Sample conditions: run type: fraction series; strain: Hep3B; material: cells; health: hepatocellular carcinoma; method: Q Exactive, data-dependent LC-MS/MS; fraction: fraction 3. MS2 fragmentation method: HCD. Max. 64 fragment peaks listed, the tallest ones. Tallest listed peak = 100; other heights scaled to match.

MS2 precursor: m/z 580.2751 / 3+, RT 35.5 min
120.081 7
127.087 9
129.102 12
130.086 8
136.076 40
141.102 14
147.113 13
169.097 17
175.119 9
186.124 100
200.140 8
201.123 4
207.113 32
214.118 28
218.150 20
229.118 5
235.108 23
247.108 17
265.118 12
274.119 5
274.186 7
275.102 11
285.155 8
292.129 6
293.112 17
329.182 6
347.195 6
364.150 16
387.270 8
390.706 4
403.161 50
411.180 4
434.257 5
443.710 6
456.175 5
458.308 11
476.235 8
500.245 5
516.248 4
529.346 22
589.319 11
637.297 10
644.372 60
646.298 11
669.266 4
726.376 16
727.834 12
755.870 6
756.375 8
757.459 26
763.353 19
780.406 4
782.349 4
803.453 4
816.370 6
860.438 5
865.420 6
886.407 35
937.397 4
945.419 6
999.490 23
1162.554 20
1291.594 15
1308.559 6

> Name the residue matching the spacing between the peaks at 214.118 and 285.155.
Gap 71.037: alanine (A), residue mass 71.037.

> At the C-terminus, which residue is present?
It is lysine (K).

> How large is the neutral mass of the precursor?
Neutral mass: 1737.803 Da; formula: (m/z − 1.00728) × 3.

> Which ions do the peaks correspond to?
y1-H2O = 129.102, y1-NH3 = 130.086, imm Y = 136.076, y1 = 147.113, a2 = 186.124, y2-H2O = 200.140, y2-NH3 = 201.123, internal AY-CO = 207.113, b2 = 214.118, y2 = 218.150, internal AY = 235.108, internal YE-CO = 265.118, internal LC(cam) = 274.119, internal YE-H2O = 275.102, b3 = 285.155, internal YE = 293.112, y3-H2O = 329.182, y3 = 347.195, internal AYE = 364.150, internal LC(cam)H = 411.180, y7^2 = 443.710, internal YEY = 456.175, y4 = 476.235, y8^2 = 500.245, y5 = 589.319, y10-H2O^2 = 637.297, y10^2 = 646.298, y6 = 726.376, y11^2 = 727.834, y12^2 = 763.353, y7 = 886.407, y8 = 999.490, y9 = 1162.554, y10 = 1291.594

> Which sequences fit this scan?
NVAYEYLC(cam)HLEEAK
Confidence in the match: 99%

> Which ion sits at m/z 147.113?
m/z 147.113, ion y1, the last residue (K), charge 1+.

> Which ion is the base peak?
m/z 186.124 corresponds to a2, i.e. the first 2 residues (NV), charge 1+, minus CO.